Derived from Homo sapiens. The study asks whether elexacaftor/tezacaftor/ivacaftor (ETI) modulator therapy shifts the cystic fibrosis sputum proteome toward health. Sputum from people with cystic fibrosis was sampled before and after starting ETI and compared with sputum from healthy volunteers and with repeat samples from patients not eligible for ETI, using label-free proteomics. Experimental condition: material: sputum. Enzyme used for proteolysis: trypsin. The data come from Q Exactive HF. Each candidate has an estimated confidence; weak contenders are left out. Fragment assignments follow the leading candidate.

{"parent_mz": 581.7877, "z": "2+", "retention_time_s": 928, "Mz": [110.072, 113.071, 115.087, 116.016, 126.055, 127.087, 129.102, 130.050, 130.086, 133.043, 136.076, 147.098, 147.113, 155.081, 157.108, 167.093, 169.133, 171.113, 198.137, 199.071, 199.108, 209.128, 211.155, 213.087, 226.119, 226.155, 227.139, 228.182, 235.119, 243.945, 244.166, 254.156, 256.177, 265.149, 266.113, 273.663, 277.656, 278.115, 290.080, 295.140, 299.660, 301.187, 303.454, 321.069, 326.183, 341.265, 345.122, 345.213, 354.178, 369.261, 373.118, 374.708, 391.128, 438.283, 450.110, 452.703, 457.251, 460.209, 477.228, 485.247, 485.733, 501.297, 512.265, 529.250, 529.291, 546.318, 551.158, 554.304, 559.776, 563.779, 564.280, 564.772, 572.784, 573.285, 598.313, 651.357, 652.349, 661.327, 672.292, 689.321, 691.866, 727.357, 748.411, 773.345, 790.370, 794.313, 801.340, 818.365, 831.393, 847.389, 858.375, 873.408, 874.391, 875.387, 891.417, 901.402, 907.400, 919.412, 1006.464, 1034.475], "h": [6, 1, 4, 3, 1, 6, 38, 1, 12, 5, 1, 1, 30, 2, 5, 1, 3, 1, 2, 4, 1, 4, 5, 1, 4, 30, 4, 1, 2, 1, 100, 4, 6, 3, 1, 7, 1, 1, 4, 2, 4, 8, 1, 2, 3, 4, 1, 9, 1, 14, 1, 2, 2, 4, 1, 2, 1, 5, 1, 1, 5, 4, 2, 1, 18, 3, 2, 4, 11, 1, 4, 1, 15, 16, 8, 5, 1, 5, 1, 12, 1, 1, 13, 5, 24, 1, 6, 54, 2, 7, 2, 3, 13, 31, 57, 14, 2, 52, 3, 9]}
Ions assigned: y1 +K 147.113; y2 +P 244.166; y3 +T 345.213; y6 +C(cam)C(cam)E 794.313; y7 +L 907.400; y8 +V 1006.464; b2 +RV 256.177; b3 +L 369.261; b4 +C(cam) 529.291; b4^2+ 265.149; b5 +C(cam) 689.321; b6 +E 818.365; b7 +T 919.412; b7^2+ 460.209; y1-H2O 129.102; y1-NH3 130.086; y2-H2O 226.155; y2-NH3 227.139; b4-NH3 512.265; b5-NH3 672.292; b6-NH3 801.340; b7-H2O 901.402; a2 228.182; a3 341.265; a4 501.297; a5 661.327; a6 790.370; a7 891.417; prec-H2O^2+ 572.784; int TP-CO 171.113; int TP 199.108; int C(cam)E 290.080; int C(cam)C(cam) 321.069; int C(cam)ET-H2O 373.118; int C(cam)ET 391.128; int C(cam)C(cam)E 450.110; int C(cam)C(cam)ET 551.158; imm. C(cam) 133.043; prec-H2O^2+ iso1 573.285
Proposed sequence: RVLC(cam)C(cam)ETPK
Assignment confidence: secure, 99%
Chemical formula: C47H83N15O15S2
Precursor mass error: -2.2 ppm
Bonds covered: 8 of 8
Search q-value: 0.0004
From protein: Mucin-5AC (MUC5AC, P98088)
Organism: Homo sapiens
Precursor neutral mass: 1161.561 Da